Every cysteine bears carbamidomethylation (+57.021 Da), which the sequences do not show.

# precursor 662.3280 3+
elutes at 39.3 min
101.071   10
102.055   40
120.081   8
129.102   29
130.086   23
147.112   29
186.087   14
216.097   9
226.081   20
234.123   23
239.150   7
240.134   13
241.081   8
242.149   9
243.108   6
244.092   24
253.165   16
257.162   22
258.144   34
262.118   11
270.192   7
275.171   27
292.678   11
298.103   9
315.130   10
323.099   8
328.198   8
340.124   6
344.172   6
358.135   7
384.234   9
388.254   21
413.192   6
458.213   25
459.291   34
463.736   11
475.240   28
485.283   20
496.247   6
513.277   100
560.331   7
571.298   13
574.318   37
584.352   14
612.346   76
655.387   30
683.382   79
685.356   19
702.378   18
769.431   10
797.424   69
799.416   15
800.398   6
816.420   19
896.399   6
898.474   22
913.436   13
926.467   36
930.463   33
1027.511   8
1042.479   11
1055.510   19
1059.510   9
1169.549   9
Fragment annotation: 147.112 y1 +K; 275.171 y2 +Q; 388.254 y3 +L; 459.291 y4 +A; 574.318 y5 +D; 702.378 y6 +Q; 816.420 y7 +N; 930.463 y8 +N; 1059.510 y9 +E; 270.192 b2 +IR; 384.234 b3 +N; 513.277 b4 +E; 612.346 b5 +V; 683.382 b6 +A; 797.424 b7 +N; 926.467 b8 +E; 463.736 b8^2+; 1055.510 b9 +E; 1169.549 b10 +N; 129.102 y1-18; 130.086 y1-17; 257.162 y2-18; 258.144 y2-17; 685.356 y6-17; 913.436 y8-17; 1042.479 y9-17; 253.165 b2-17; 496.247 b4-17; 485.283 a4; 584.352 a5; 655.387 a6; 769.431 a7; 898.474 a8; 1027.511 a9; 186.087 AN internal; 216.097 NE-28 internal; 226.081 NE-18 internal; 242.149 LQ internal; 243.108 NQ internal; 244.092 NE internal; 315.130 ANE internal; 340.124 ENN-18 internal; 358.135 ENN internal; 101.071 imm(Q); 102.055 imm(E)
Matches:
1) IRNEVANEENNQDALQK: 99%
Error: +0.6 ppm
Cleavages seen: 15 of 16
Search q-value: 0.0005
Species: Bacillus subtilis

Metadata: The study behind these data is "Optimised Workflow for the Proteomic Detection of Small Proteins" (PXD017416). Biological source: Bacillus subtilis subsp. subtilis str. 168. Conditions of this sample: strain: 168 trp+; material: cells (intracellular proteins); extract: Lys-C digest; method: Q Exactive, HCD. Fragmentation = HCD.